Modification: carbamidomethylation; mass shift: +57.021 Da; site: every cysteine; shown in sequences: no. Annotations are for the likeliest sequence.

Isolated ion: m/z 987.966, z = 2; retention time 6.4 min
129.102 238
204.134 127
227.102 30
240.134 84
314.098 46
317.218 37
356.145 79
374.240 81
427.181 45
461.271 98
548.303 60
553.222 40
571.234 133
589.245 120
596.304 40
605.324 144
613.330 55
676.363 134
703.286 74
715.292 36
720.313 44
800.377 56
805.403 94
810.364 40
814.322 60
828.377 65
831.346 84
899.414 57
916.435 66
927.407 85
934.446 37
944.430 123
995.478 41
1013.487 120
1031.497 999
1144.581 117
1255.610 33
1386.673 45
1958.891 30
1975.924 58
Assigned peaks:
204.134 y2
317.218 y3
374.240 y4
461.271 y5
548.303 y6
605.324 y7
676.363 y8
805.403 y9
934.446 y10
1031.497 y11
1144.581 y12
1386.673 y14
589.245 b5
703.286 b6
831.346 b7
944.430 b8
129.102 y1-H2O
916.435 y10-H2O
1013.487 y11-H2O
1255.610 y13-NH3
314.098 b3-H2O
571.234 b5-H2O
814.322 b7-NH3
927.407 b8-NH3
227.102 PE internal
356.145 PEE internal
427.181 PEEA internal
Rank 1: DSEKENQIPEEAGSSGLGK
How sure: 0.99
Other possibilities: none in contention
Molecular formula: C80H131N23O35; Calculated mass: 1973.9178 Da; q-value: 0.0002; Neutral mass: 1973.917 Da; Residues the ladder does not order: D1-E5, G18-K19

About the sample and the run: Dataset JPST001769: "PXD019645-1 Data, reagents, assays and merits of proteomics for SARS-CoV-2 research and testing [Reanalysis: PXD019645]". Peptides were produced with trypsin as the protease. The measurements were made on Orbitrap Fusion Lumos.